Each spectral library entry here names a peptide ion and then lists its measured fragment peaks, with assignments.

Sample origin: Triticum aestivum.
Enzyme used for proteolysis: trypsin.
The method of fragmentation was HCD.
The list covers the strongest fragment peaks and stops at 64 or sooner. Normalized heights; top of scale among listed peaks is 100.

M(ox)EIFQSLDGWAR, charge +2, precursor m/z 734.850
110.072 14; 120.081 29 <Imm-F>; 129.102 13; 130.066 4
130.087 3; 136.076 12; 140.071 2; 147.113 6
157.063 2; 158.093 3 <y1-NH3>; 159.092 7 <Imm-W>; 167.082 4
175.119 23 <y1>; 183.150 2; 185.057 6; 185.092 12
185.166 3; 195.076 5; 201.124 3 <int. SL>; 211.145 3
213.088 9 <b2-CH4SO>; 215.140 4; 225.762 3; 229.130 4 <y2-NH3>
233.166 4 <int. IF-CO>; 235.119 3; 246.157 9 <y2>; 249.091 33 <a2>
252.136 4; 259.076 19 <b2-H2O>; 260.057 2; 261.159 2 <int. IF>
272.174 4; 273.136 3; 276.135 6 <int. FQ>; 277.086 64 <b2>
298.141 9; 298.178 9; 308.162 7; 326.173 21 <b3-CH4SO>
329.194 3; 331.181 3; 362.174 8 <a3>; 372.162 4 <b3-H2O>
390.170 66 <b3>; 473.241 3 <b4-CH4SO>; 489.258 63 <y4>; 537.244 3 <b4>
587.267 3; 604.287 18 <y5>; 717.371 17 <y6>; 787.386 2
804.402 51 <y7>; 806.384 2; 914.452 8 <y8-H2O>; 915.438 18 <y8-NH3>
932.461 39 <y8>; 1044.492 8; 1061.520 4 <y9-H2O>; 1062.499 5 <y9-NH3>
1079.530 100 <y9>; 1192.614 31 <y10>; 1321.654 5 <y11>; 1331.638 5
Estimated probability: 99%

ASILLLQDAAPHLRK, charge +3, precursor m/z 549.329
110.072 89 <Imm-H>; 120.081 46; 129.103 37 <y1-H2O>; 130.087 14 <y1-NH3>
136.076 37; 141.102 13; 144.081 18; 147.113 22 <y1>
159.077 11 <b2>; 159.093 12; 159.113 40; 169.077 32
169.098 11; 173.129 14; 175.119 49; 183.113 12
183.150 14; 186.124 12; 187.108 13; 199.181 66
200.139 10 <y3-NH3^2+>; 201.124 22; 211.109 13; 227.176 33
228.135 100; 254.151 29 <b3-H2O>; 257.141 31; 266.127 10
272.172 90; 282.124 28; 282.183 10; 285.135 32
311.136 31; 327.205 33; 333.190 14; 356.194 13
373.215 36; 396.228 11; 424.223 12; 472.293 15
509.781 12 <y9-NH3^2+>; 561.302 22; 571.360 18; 574.831 15 <y10^2+>
613.310 11; 617.338 13; 631.380 10 <y11^2+>; 650.413 36 <y5>
672.407 89; 674.388 29; 771.476 74; 787.410 11
792.492 15 <y7>; 813.429 49; 827.480 16; 870.543 43
871.442 40; 889.500 9 <y8-H2O>; 907.515 22 <y8>; 910.444 13
960.496 36; 984.582 18; 1000.546 16; 1035.579 17 <y9>
Estimated probability: 99%